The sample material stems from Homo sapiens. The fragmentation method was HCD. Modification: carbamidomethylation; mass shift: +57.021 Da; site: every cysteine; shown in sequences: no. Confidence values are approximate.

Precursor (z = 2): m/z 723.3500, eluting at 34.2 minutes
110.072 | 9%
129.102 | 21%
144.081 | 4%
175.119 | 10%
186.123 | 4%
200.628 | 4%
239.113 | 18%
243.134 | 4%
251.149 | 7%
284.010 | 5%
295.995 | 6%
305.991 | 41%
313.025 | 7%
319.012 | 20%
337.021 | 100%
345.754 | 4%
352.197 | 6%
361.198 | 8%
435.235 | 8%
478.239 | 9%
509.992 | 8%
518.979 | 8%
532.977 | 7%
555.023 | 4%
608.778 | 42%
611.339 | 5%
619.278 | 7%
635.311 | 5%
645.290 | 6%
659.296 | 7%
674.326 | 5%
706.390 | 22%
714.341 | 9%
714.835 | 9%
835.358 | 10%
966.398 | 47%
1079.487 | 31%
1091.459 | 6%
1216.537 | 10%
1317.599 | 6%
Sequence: KTHLMSEEEWR (0.99)
Formula: C62H96N18O20S | Theoretical neutral mass: 1444.6769 Da
Fragment matches: 110.07 imm. H, 175.12 y1, 352.20 int. THL, 361.20 y2, 608.78 y9^2, 611.34 b5, 619.28 y4, 659.30 y10^2, 714.34 precursor-H2O^2, 714.84 precursor-NH3^2, 835.36 y6, 966.40 y7, 1079.49 y8, 1216.54 y9, 1317.60 y10